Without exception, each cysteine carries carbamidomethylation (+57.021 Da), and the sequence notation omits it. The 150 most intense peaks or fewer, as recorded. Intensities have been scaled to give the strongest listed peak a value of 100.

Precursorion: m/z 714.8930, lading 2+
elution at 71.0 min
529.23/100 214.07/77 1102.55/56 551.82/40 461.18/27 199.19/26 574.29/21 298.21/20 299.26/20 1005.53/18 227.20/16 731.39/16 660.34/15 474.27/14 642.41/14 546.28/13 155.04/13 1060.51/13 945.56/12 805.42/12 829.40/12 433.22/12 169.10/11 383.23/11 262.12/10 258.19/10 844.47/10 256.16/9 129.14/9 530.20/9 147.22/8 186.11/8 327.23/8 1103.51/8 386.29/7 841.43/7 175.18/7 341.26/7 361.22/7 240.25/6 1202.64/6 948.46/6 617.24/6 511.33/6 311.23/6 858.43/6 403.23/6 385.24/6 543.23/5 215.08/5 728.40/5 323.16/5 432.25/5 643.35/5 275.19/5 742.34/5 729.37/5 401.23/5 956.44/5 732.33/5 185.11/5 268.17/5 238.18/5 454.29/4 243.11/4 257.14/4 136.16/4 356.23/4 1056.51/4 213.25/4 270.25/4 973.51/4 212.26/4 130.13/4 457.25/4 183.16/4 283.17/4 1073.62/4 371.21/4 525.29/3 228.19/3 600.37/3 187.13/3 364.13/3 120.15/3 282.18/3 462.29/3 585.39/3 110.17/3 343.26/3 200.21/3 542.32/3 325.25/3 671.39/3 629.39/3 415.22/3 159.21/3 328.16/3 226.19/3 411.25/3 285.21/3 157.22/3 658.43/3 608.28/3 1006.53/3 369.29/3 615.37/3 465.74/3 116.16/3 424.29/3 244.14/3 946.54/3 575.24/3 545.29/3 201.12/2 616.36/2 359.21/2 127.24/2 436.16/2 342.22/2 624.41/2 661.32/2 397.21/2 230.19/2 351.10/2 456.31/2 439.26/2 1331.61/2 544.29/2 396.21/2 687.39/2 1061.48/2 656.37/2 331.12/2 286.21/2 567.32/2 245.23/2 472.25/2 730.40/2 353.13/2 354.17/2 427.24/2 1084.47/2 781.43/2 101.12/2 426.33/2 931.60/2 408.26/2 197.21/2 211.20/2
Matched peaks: [(129.14, "y(1)-H2O"), (186.11, "a(3)"), (214.07, "b(3)"), (262.12, "y(2)"), (327.23, "b(4)"), (361.22, "y(3)"), (396.21, "a(5)"), (415.22, "y(4)-NH3"), (424.29, "b(5)"), (432.25, "y(4)"), (529.23, "y(5)"), (530.20, "y(5) isotope"), (551.82, "y(10)(2+)"), (642.41, "y(6)"), (643.35, "y(6) isotope"), (805.42, "y(7)"), (948.46, "y(8)"), (1005.53, "y(9)"), (1006.53, "y(9) isotope"), (1102.55, "y(10)"), (1103.51, "y(10) isotope")]
Call: GGVIPGE[Methyl]YIPAVDK (90%)
Elemental formula: C66H105N15O20
Theoretical neutral mass: 1427.7660 Da
Precursor error: +3.8 ppm
Backbone bonds with an ion: 10 of 13
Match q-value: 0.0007

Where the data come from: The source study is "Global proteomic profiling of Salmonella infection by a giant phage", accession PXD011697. The sample derives from Salmonella phage SPN3US. Conditions of this sample: material: cells; medium: M9CA medium with glucose. Peptides were produced with trypsin as the protease. Acquisition instrument: Orbitrap Fusion Lumos. Expect fragment mass errors of up to 0.5 m/z.